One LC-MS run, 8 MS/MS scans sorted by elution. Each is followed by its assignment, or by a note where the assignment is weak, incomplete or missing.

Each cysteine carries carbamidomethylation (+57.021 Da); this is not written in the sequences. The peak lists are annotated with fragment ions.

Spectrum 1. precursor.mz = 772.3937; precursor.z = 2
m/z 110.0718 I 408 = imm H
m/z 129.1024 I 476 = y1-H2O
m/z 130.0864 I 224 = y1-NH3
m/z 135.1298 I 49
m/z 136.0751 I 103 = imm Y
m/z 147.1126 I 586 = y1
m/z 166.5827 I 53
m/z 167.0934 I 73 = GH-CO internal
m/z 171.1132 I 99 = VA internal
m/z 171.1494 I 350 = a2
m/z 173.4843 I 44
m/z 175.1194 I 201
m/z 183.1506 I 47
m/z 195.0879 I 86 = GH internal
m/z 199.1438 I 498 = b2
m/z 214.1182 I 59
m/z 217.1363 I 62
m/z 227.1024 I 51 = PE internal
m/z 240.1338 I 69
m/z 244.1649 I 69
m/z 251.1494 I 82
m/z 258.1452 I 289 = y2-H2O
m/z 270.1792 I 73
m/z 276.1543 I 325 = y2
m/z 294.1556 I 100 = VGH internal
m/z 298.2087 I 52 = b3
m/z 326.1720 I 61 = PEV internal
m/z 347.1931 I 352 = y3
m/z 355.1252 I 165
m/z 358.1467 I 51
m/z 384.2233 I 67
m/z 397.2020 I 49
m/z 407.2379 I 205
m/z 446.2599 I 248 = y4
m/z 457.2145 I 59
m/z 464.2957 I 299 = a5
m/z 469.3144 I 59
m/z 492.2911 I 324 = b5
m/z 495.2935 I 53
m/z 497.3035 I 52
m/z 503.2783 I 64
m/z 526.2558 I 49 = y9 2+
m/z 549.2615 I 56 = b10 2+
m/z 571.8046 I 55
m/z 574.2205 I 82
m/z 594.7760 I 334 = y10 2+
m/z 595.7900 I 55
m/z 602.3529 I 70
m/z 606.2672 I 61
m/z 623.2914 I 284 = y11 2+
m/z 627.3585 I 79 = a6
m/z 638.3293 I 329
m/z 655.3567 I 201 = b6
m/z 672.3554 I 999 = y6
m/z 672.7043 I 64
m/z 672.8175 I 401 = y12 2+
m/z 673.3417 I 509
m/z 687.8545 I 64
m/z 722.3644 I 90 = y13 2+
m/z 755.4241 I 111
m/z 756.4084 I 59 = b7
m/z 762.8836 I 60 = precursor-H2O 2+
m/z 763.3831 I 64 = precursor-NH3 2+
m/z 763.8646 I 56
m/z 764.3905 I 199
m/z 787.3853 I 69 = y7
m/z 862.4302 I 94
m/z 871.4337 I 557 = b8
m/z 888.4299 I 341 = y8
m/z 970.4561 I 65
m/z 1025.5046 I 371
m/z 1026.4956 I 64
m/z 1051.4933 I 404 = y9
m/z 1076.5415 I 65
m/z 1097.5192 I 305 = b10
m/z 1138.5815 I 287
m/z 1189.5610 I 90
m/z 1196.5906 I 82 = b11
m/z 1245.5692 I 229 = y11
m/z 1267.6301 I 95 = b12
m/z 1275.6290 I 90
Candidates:
1. VVVGHYTDPEVAEK via the M+1 peak, probability 0.99
Molecular formula: C69H107N17O23 | Precursor neutral mass: 1542.773 Da (M+1 peak) | Stretches of unproven order: P9-E10

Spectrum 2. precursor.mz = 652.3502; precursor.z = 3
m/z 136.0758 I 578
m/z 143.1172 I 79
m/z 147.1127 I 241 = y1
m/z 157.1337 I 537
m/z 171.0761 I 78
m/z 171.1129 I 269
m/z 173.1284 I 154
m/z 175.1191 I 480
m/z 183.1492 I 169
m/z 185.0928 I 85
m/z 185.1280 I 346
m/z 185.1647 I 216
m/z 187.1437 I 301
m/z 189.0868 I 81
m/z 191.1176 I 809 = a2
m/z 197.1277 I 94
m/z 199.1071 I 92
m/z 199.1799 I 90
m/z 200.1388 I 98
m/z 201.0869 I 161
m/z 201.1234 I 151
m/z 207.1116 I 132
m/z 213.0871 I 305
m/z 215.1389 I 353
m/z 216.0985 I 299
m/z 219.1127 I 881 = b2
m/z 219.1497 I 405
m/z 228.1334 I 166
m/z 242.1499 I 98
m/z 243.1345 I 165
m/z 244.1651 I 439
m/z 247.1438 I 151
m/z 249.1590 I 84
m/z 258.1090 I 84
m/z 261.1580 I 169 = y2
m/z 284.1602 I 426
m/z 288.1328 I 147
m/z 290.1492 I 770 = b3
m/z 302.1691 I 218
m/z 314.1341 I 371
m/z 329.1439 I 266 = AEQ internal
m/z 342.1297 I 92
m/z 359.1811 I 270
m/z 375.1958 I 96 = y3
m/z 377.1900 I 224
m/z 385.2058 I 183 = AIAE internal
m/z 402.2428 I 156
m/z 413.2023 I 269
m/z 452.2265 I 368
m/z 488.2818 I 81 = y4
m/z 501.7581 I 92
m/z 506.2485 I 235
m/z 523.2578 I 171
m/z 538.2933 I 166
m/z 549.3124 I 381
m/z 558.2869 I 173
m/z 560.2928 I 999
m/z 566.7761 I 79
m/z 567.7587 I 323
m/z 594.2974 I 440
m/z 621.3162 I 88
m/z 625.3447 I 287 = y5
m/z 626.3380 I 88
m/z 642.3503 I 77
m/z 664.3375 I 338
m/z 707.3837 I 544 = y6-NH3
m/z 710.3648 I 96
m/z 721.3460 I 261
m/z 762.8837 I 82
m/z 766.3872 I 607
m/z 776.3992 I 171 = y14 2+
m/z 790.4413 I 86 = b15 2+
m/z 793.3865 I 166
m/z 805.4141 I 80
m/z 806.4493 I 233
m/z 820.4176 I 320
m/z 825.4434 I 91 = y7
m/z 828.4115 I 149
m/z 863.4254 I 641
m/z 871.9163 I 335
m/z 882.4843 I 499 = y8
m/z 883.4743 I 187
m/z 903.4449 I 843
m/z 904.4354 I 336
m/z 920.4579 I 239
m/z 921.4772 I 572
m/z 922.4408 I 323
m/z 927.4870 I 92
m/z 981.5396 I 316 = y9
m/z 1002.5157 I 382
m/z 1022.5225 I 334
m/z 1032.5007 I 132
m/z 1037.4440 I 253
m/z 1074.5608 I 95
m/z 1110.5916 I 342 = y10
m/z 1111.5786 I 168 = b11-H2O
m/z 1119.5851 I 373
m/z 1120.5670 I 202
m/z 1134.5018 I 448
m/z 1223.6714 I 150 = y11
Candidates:
1. AFAIAEQLEVGTVHINNK via the M+1 peak, probability 0.98
Molecular formula: C87H140N24O27 | Precursor neutral mass: 1954.029 Da (M+1 peak) | Stretches of unproven order: A1-F2, A5-Q7, T12-V13

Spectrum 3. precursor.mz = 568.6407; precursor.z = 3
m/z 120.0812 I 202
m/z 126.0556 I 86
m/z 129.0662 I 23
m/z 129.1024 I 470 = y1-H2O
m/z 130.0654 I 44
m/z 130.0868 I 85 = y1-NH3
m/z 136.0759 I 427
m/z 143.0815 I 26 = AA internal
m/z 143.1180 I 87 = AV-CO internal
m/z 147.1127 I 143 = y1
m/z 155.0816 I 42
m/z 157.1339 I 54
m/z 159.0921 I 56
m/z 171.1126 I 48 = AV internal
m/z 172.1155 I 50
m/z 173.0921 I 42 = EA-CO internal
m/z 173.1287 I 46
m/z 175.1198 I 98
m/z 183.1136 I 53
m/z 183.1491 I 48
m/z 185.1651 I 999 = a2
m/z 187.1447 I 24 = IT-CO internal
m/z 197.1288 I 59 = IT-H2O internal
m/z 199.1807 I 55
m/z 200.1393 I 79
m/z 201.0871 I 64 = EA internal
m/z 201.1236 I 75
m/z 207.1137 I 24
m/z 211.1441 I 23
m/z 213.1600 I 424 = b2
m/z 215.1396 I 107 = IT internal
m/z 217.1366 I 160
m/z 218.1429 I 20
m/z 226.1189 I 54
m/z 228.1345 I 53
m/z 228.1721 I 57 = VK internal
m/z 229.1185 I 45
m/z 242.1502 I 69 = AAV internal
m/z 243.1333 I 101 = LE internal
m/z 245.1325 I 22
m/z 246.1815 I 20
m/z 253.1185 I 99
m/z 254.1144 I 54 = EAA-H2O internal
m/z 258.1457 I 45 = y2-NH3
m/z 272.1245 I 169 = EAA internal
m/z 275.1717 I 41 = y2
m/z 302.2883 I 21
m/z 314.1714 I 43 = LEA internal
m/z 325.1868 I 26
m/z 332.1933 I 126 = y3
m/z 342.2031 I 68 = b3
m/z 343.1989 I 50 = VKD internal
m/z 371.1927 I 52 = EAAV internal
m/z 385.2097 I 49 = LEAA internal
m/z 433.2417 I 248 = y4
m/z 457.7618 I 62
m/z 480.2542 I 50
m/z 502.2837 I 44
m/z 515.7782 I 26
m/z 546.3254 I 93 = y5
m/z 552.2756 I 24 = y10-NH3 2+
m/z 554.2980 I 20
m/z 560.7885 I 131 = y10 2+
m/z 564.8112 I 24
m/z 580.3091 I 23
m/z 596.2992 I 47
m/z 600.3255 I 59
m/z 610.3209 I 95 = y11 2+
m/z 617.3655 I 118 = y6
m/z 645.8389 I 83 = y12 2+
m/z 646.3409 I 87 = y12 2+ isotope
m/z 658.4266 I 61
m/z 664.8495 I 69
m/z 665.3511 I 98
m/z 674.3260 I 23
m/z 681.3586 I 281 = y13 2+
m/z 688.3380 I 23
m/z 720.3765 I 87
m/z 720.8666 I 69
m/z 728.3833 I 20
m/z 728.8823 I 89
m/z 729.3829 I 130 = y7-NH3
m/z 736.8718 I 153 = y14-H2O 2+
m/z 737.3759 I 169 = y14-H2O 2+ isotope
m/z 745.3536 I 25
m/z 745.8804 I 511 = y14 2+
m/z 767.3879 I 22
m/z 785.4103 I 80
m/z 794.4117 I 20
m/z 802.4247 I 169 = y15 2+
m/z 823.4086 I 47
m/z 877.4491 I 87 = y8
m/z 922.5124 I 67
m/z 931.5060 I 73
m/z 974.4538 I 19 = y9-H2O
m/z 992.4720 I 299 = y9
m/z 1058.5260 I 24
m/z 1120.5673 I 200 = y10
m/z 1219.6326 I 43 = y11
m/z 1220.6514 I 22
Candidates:
1. VLEAAVKDMEAITGQK via the M+1 peak, probability 0.99
Molecular formula: C73H127N19O25S | Precursor neutral mass: 1702.900 Da (M+1 peak) | Stretches of unproven order: M9-E10

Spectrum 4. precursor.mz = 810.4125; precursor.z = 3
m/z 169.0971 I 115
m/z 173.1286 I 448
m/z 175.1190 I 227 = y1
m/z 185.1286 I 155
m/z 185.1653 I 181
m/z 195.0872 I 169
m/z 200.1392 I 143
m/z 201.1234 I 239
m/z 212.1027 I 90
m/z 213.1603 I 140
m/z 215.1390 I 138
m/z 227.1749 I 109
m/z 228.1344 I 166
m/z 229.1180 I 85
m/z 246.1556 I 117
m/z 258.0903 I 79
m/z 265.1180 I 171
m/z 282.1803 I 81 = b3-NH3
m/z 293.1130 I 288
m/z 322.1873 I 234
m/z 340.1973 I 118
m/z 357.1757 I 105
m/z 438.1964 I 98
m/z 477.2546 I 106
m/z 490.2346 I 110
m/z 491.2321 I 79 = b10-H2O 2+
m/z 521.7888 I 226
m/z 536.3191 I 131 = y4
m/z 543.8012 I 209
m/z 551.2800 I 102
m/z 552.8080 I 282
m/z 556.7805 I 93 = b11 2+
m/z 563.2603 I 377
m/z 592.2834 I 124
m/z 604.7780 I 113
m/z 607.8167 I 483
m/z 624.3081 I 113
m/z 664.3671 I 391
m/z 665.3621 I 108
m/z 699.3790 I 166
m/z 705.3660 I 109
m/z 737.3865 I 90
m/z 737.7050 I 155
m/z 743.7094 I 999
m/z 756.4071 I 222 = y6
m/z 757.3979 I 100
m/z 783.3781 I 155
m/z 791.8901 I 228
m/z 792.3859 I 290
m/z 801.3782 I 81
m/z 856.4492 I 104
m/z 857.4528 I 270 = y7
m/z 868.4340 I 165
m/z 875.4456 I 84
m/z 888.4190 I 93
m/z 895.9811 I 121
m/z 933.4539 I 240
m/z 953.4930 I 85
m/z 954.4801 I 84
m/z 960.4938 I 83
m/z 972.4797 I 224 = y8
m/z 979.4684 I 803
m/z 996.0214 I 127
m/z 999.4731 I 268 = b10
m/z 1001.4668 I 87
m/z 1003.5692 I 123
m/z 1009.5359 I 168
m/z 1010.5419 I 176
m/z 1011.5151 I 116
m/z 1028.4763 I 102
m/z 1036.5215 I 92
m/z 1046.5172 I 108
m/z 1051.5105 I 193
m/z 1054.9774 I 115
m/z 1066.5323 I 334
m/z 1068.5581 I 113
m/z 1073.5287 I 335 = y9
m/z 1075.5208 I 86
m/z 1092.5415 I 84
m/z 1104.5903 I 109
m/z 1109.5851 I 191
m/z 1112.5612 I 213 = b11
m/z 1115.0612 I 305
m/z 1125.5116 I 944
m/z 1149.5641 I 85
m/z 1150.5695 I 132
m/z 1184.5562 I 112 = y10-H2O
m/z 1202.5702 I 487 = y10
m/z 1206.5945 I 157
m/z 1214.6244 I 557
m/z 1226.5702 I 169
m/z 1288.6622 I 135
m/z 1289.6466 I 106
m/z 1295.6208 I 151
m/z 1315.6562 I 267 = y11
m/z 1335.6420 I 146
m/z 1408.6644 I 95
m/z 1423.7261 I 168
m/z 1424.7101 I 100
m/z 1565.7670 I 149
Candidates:
1. GLKDGEVADNIIETDTGYYVVR via the M+2 peak, probability 0.90
Molecular formula: C106H167N27O38 | Precursor neutral mass: 2428.216 Da (M+2 peak) | Stretches of unproven order: G1-N10, G17-Y18, Y19-V21

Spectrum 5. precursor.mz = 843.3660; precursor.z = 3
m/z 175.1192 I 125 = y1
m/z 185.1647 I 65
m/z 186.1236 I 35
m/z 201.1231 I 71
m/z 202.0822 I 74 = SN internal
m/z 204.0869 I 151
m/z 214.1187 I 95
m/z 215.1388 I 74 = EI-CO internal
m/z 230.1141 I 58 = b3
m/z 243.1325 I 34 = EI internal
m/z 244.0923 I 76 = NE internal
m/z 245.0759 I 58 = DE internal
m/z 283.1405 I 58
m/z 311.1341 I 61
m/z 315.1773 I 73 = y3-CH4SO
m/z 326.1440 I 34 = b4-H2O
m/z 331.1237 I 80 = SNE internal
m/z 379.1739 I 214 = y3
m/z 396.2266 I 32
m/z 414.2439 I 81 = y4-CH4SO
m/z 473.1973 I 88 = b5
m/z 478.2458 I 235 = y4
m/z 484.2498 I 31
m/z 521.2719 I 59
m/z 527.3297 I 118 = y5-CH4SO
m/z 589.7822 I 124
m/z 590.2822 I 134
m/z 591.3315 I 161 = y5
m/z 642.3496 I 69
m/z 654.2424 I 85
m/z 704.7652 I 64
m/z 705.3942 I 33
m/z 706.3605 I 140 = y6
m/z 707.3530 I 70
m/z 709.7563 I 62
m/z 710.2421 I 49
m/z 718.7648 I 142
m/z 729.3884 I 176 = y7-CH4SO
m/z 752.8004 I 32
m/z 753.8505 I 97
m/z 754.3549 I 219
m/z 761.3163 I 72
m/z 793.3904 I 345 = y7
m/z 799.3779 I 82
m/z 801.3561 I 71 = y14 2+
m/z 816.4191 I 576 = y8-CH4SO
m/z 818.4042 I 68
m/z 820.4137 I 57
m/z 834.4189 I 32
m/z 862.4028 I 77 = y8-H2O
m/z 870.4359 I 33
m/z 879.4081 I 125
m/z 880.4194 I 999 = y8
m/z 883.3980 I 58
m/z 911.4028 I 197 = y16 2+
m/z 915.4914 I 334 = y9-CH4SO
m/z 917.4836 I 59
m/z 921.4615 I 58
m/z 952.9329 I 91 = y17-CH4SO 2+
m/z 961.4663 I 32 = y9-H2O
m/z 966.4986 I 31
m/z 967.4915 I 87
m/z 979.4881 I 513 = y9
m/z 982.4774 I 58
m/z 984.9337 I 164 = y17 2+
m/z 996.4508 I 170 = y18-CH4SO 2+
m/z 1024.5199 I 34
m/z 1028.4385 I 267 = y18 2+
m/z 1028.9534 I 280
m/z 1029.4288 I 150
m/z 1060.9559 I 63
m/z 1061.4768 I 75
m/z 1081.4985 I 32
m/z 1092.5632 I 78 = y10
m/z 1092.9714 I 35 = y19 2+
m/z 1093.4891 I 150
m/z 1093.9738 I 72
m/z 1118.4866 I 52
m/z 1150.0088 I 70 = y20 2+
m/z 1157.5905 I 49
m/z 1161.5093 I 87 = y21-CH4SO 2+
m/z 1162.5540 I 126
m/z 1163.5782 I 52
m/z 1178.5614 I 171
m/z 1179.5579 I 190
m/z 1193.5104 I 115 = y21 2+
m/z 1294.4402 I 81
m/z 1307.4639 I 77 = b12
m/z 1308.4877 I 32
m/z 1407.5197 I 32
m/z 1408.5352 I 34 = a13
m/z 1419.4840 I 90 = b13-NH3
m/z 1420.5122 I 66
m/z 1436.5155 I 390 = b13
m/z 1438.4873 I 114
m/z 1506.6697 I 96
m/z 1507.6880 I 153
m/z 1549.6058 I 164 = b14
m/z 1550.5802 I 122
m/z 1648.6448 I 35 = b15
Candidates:
1. AASNESFGYNEDEIVSSDIVGM[Oxidation]R and a sodium ion in place of a proton (+21.982 Da), position not fixed by the fragments, probability 0.90
Precursor neutral mass: 2527.076 Da

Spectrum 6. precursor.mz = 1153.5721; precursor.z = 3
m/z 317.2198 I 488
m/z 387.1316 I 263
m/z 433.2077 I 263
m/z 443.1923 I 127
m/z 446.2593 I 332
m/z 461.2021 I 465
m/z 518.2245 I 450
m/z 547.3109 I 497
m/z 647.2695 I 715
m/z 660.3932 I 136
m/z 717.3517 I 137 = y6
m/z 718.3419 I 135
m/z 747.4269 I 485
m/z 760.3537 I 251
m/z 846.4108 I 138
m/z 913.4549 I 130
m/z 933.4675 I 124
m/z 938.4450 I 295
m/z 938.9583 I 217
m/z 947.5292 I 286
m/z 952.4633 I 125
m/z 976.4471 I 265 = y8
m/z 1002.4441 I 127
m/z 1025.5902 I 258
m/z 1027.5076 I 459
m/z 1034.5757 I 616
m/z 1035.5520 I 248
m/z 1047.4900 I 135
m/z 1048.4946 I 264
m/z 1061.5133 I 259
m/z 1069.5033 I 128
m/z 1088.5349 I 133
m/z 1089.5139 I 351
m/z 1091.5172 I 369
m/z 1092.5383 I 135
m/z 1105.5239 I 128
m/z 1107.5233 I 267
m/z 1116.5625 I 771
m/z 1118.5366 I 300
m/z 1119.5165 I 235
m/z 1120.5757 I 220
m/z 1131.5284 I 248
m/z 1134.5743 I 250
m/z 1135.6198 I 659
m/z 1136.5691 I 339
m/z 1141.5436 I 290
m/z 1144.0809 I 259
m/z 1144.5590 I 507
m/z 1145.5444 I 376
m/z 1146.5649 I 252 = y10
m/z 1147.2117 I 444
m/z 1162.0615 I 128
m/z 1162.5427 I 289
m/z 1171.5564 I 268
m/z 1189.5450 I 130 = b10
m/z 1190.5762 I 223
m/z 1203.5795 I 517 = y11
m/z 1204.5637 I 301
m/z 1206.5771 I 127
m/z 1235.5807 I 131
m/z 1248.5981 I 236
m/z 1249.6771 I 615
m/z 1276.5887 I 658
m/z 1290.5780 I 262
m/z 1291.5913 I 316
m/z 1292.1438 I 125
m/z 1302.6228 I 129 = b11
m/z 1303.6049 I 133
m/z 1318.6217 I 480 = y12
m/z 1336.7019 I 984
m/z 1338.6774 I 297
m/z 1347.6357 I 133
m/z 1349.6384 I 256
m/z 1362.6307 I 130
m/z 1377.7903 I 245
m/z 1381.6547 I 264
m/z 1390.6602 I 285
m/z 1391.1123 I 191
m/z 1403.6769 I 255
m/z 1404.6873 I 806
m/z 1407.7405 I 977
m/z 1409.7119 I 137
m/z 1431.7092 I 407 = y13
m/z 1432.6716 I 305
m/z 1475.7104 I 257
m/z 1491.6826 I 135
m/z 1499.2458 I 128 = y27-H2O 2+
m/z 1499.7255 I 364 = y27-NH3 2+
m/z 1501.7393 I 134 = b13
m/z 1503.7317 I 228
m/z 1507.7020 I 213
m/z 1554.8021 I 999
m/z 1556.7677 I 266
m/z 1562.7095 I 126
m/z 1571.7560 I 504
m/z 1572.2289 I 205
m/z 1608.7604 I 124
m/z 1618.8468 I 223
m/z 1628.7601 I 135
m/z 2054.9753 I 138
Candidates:
1. LEEAFENQEVLKAPVTQ[Deamidated]VLDGGLCVNVEEAR via the M+1 peak, probability 0.45
2. LEEAFENQEVLKAPVTQVLDGGLCVNVEEAR via the M+2 peak, probability 0.40
3. another sequence or form, probability 0.15
Deamidation and a 13C precursor both add about 1 Da.
Precursor neutral mass: 3457.694 Da (M+1 peak)

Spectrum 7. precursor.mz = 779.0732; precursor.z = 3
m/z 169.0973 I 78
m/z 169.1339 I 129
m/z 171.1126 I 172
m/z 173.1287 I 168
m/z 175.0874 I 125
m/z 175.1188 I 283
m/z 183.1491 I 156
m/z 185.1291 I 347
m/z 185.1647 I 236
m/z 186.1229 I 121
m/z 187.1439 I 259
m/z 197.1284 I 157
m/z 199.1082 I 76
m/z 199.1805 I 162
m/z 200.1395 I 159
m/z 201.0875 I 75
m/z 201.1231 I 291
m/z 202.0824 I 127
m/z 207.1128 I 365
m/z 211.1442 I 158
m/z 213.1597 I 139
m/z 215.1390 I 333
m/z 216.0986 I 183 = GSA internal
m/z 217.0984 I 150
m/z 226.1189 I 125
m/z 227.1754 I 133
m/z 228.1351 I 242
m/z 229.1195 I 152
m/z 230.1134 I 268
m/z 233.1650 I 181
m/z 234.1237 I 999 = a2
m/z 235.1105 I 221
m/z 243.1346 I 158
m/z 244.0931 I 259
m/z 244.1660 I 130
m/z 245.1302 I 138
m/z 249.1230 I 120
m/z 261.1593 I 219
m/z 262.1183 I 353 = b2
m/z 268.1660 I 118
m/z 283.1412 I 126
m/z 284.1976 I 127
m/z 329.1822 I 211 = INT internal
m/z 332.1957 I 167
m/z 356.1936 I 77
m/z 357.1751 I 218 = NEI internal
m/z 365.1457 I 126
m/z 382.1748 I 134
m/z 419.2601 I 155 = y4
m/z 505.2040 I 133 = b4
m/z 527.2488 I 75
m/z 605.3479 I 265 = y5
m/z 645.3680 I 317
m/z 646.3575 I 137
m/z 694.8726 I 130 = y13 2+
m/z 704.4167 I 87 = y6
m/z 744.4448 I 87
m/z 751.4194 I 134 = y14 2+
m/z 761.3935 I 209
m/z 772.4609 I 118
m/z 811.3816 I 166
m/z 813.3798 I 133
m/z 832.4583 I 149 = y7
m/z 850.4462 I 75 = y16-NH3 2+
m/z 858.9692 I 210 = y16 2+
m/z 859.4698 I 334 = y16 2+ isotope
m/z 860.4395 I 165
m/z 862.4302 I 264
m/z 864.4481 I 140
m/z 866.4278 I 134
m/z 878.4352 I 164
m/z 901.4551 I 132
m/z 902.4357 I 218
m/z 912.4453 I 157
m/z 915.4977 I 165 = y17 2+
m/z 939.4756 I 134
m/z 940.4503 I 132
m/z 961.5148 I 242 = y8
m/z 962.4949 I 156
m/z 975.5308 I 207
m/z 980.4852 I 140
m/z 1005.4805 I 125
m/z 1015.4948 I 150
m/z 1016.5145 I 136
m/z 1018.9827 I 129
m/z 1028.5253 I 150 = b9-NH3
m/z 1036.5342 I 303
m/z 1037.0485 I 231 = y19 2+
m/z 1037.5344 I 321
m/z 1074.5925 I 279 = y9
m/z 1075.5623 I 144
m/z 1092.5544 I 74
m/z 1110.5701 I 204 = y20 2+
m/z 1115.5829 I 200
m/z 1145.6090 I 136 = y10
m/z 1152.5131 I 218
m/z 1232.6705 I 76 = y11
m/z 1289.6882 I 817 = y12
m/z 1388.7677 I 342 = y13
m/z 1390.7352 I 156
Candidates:
1. NFNEINTLVGSALEQVWSGKK via the M+1 peak, probability 0.95
Molecular formula: C104H164N28O33 | Precursor neutral mass: 2334.198 Da (M+1 peak) | Stretches of unproven order: N3-E4, N6-T7, S18-K21

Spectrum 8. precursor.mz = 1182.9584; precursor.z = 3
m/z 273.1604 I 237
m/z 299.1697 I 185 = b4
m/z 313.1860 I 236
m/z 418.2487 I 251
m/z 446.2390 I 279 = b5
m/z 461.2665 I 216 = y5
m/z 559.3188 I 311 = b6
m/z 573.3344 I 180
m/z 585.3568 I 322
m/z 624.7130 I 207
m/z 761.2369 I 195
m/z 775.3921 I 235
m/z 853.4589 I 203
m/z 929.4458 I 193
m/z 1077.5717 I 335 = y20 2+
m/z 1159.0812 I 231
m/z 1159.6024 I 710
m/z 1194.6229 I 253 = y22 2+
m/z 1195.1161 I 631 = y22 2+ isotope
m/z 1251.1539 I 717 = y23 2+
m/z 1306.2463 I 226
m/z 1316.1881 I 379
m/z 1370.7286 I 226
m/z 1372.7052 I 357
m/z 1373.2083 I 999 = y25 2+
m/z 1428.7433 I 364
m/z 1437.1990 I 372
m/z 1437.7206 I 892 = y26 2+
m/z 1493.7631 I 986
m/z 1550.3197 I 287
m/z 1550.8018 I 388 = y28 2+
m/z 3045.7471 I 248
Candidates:
1. AVAGFLLEN[Deamidated]EIAYIQEAVENPERPFVAILGGSK via the M+1 peak, probability 0.60
2. AVAGFLLENEIAYIQEAVENPERPFVAILGGSK via the M+2 peak, probability 0.20
3. AVAGFLLENEIAYIQEAVEN[Deamidated]PERPFVAILGGSK via the M+1 peak, probability 0.05
4. another sequence or form, probability 0.15
Deamidation and a 13C precursor both add about 1 Da.
Precursor neutral mass: 3545.853 Da (M+1 peak)

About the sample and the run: Protease used: trypsin.